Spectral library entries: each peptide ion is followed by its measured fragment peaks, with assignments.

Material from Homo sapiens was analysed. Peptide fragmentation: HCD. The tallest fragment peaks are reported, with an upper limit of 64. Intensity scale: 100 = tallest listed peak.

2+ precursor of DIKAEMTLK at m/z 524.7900
(120.081, 26) | (129.102, 100) <y1-H2O+> |
(130.086, 17) <y1-NH3+> | (136.076, 9) |
(141.102, 4) | (147.113, 23) <y1+> |
(155.118, 4) | (156.102, 3) |
(175.118, 7) | (183.113, 6) |
(186.092, 4) | (188.139, 6) |
(193.097, 4) | (197.129, 3) <int(TL-H2O)> |
(201.086, 4) <int(AE)> | (201.123, 61) <a2+> |
(215.140, 7) <int(TL)> | (229.118, 2) <b2+> |
(233.094, 4) <int(MT)> | (242.186, 7) <y2-H2O+> |
(249.123, 12) | (251.103, 17) |
(260.197, 11) <y2+> | (277.119, 5) |
(303.166, 7) | (326.116, 2) |
(328.168, 3) | (339.201, 2) <b3-H2O+> |
(344.128, 3) | (358.160, 3) |
(361.244, 8) <y3+> | (367.197, 4) |
(393.214, 2) | (397.206, 4) |
(402.220, 25) <y7-NH3++> | (410.734, 36) <y7++> |
(415.163, 7) | (428.252, 2) <b4+> |
(433.175, 8) <int(AEMT)> | (457.210, 3) |
(460.224, 4) <int(KAEM)> | (467.275, 14) <y8++> |
(472.270, 2) | (474.273, 3) <y4-H2O+> |
(492.285, 13) <y4+> | (516.273, 3) <prec-NH3++> |
(517.923, 3) | (518.258, 6) |
(528.248, 7) | (543.260, 4) |
(546.262, 4) | (560.291, 3) |
(561.269, 7) | (603.318, 5) <y5-H2O+> |
(621.326, 15) <y5+> | (648.242, 6) |
(656.345, 7) | (660.336, 2) |
(674.353, 12) <y6-H2O+> | (677.345, 3) |
(692.364, 89) <y6+> | (771.369, 8) <b7-H2O+> |
(802.453, 5) <y7-H2O+> | (820.460, 40) <y7+>
Assignment confidence: 0.99

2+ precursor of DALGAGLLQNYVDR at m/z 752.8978
(120.082, 15) | (129.103, 11) |
(130.087, 10) | (136.077, 27) <immonium Y> |
(147.114, 18) | (159.078, 9) <a2+> |
(171.115, 8) <int(LG)> | (175.121, 28) <y1+> |
(181.099, 4) | (187.073, 34) <b2+> |
(199.074, 17) | (199.109, 4) |
(217.084, 9) | (242.152, 13) <int(LQ)> |
(244.095, 10) | (270.148, 14) |
(271.178, 13) | (284.012, 11) |
(290.150, 13) <y2+> | (298.144, 25) |
(299.175, 11) <int(LGAG)> | (300.157, 16) <b3+> |
(310.179, 29) | (315.133, 10) |
(316.153, 11) | (328.168, 13) |
(343.074, 10) | (346.181, 14) |
(353.185, 15) | (357.179, 20) <b4+> |
(384.265, 11) | (389.217, 12) <y3+> |
(412.260, 10) <int(GLLQ)> | (423.265, 10) |
(425.242, 5) | (428.219, 10) <b5+> |
(429.183, 8) | (431.271, 10) |
(457.247, 5) <a6+> | (459.264, 10) |
(467.229, 8) <b6-H2O+> | (485.240, 16) <b6+> |
(506.139, 23) | (552.286, 15) <y4+> |
(565.140, 11) | (570.334, 17) <a7+> |
(580.314, 8) <b7-H2O+> | (594.336, 8) |
(598.327, 10) <b7+> | (622.330, 8) |
(649.300, 7) <y5-NH3+> | (666.327, 30) <y5+> |
(743.890, 5) <prec-H2O++> | (768.439, 52) |
(776.375, 8) <y6-H2O+> | (777.366, 17) <y6-NH3+> |
(794.387, 57) <y6+> | (907.472, 89) <y7+> |
(931.499, 31) | (1020.554, 26) <y8+> |
(1062.547, 10) | (1077.579, 100) <y9+> |
(1148.618, 26) <y10+> | (1205.636, 60) <y11+>
Assignment confidence: 0.99

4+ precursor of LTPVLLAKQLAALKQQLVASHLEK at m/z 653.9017
(110.071, 24) <immonium H> | (120.080, 34) |
(125.107, 16) | (129.101, 79) <y1-H2O+> |
(130.085, 18) <y1-NH3+> | (136.075, 21) |
(137.115, 15) | (141.065, 15) |
(142.121, 50) | (143.080, 11) |
(144.076, 12) | (147.112, 25) <y1+> |
(152.106, 25) | (157.132, 13) |
(161.091, 19) | (169.132, 100) |
(171.075, 20) | (172.070, 21) |
(186.086, 36) | (187.142, 84) <a2+> |
(189.085, 15) | (197.127, 73) <b2-H2O+> |
(199.179, 24) | (215.137, 49) <b2+> |
(227.173, 15) | (243.107, 28) |
(254.147, 12) | (271.174, 20) |
(276.153, 15) <y2+> | (299.169, 21) |
(310.173, 15) | (310.210, 40) <int(PVL)> |
(311.170, 13) | (356.189, 19) |
(389.236, 14) <y3+> | (423.294, 12) <int(PVLL)> |
(494.329, 11) <int(PVLLA)> | (498.246, 10) |
(526.294, 11) <y4+> | (600.365, 17) <y22++++> |
(600.617, 23) <y22++++ 13C> | (600.865, 18) <y22++++ 13C2> |
(613.323, 18) <y5+> | (641.371, 11) |
(684.361, 39) <y6+> | (697.419, 17) |
(732.925, 16) <y13++> | (734.777, 30) <y20+++> |
(746.388, 10) | (768.445, 38) <y14++> |
(783.429, 33) <y7+> | (800.150, 31) <y22+++> |
(802.425, 15) | (824.985, 20) <y15++> |
(830.441, 15) | (830.942, 26) |
(855.451, 14) | (859.457, 17) |
(896.510, 19) <y8+> | (902.970, 19) |
(968.514, 12) | (988.578, 16) <y18++> |
(1024.573, 14) <y9+> | (1152.626, 17) <y10+>
Assignment confidence: 0.99

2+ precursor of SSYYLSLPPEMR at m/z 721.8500
(110.071, 4) | (120.073, 2) |
(120.081, 31) | (129.102, 4) |
(136.076, 42) <immonium Y> | (141.102, 2) |
(175.119, 11) <y1+> | (186.090, 3) |
(186.123, 5) | (201.123, 2) <int(LS)> |
(214.117, 2) | (233.128, 1) |
(244.164, 2) | (249.123, 13) |
(249.160, 2) | (251.102, 1) <int(SY)> |
(261.122, 2) | (277.117, 13) |
(277.151, 2) | (299.137, 5) <int(YY-CO)> |
(301.990, 1) | (306.159, 11) <y2+> |
(312.177, 2) | (320.124, 18) <b3-H2O+> |
(327.132, 5) <int(YY)> | (328.106, 1) |
(338.135, 12) <b3+> | (339.168, 2) |
(346.176, 1) | (356.615, 1) |
(391.159, 8) | (406.196, 4) |
(430.149, 2) | (430.649, 2) |
(462.235, 3) | (472.220, 2) |
(473.143, 2) | (473.201, 7) <a4+> |
(473.639, 2) | (483.185, 2) <b4-H2O+> |
(490.230, 2) | (501.197, 5) <b4+> |
(502.230, 11) | (509.238, 3) |
(516.269, 6) | (520.237, 5) |
(523.639, 4) | (532.253, 4) <y4+> |
(569.268, 5) | (612.277, 5) <y5-NH3+> |
(614.280, 1) <b5+> | (629.307, 100) <y5+> |
(631.305, 2) | (646.311, 1) |
(663.335, 32) | (683.303, 6) <b6-H2O+> |
(686.182, 2) | (712.216, 2) |
(742.393, 15) <y6+> | (829.422, 50) <y7+> |
(859.296, 1) | (942.507, 29) <y8+> |
(1105.564, 13) <y9+> | (1106.582, 6)
Assignment confidence: 0.99

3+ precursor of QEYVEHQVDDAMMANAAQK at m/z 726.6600
(110.071, 22) <immonium H> | (120.081, 48) |
(129.102, 30) <y1-H2O+> | (130.086, 14) <y1-NH3+> |
(136.076, 62) <immonium Y> | (147.112, 22) <y1+> |
(159.091, 19) | (175.087, 17) |
(186.123, 15) | (201.123, 20) <int(VE-CO)> |
(204.134, 18) | (217.133, 17) |
(229.117, 15) <int(VE)> | (230.113, 24) <a2+> |
(240.097, 16) <b2-H2O+> | (244.166, 53) |
(245.129, 26) | (249.122, 14) |
(258.107, 16) <b2+> | (258.144, 17) <y2-NH3+> |
(263.101, 15) | (275.169, 18) <y2+> |
(301.153, 13) | (318.177, 28) |
(346.207, 23) <y3+> | (358.211, 13) |
(393.183, 15) <a3+> | (404.146, 18) <b3-NH3+> |
(417.244, 19) <y4+> | (448.218, 14) |
(448.698, 50) <b7-H2O++> | (465.245, 19) |
(471.211, 16) | (475.221, 14) |
(498.232, 18) <b8-H2O++> | (531.289, 41) <y5+> |
(555.744, 16) <b9-H2O++> | (602.327, 100) <y6+> |
(612.314, 16) | (613.257, 45) <b10-H2O++> |
(631.272, 20) <b5-H2O+> | (648.776, 32) <b11-H2O++> |
(649.273, 32) <b5+> | (650.010, 15) |
(663.335, 27) | (709.319, 18) |
(710.317, 24) | (720.985, 15) <prec-NH3+++> |
(733.367, 100) <y7+> | (768.331, 24) <b6-H2O+> |
(769.320, 16) <b6-NH3+> | (794.906, 16) |
(795.405, 22) | (864.407, 43) <y8+> |
(897.377, 19) <b7-NH3+> | (935.437, 20) <y9+> |
(974.017, 15) | (1050.474, 16) <y10+> |
(1165.507, 24) <y11+> | (1226.502, 44) <b10-NH3+> |
(1264.559, 17) <y12+> | (1297.537, 36) <b11-NH3+> |
(1314.566, 9) <b11+> | (1428.583, 18) <b12-NH3+>
Assignment confidence: 0.99